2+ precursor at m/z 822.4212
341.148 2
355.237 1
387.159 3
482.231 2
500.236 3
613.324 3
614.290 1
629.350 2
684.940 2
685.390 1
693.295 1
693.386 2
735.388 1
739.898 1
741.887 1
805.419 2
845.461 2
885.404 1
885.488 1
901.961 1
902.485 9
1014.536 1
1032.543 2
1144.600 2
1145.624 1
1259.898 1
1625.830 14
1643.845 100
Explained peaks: 387.16 is b3, 482.23 is b4-H2O, 500.24 is b4, 613.32 is b5, 629.35 is y11²⁺, 693.39 is y12²⁺, 845.46 is y7, 902.49 is y8, 1144.60 is y10, 1643.85 is parent
Peptide: EEQLLEGGDRELQK (0.90)
Chemical formula: C68H114N20O27 | Calculated mass: 1642.8162 Da | Precursor mass error: +7.1 ppm | Backbone bonds with an ion: 6 of 13 | Measured neutral mass: 1642.828 Da | Cleavage: one end was not made by the enzyme | Order not fixed by the main ion series: G8-K14

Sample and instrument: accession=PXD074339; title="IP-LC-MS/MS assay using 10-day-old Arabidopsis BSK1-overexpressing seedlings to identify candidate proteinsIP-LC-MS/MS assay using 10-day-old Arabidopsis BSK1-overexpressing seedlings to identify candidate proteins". The sample under study is from Arabidopsis thaliana. Recorded for this sample: material: seedlings; time: 10 days; extract: anti-GFP immunoprecipitation. Cleaved with trypsin. Instrument and fragmentation method: timsTOF Pro, CID.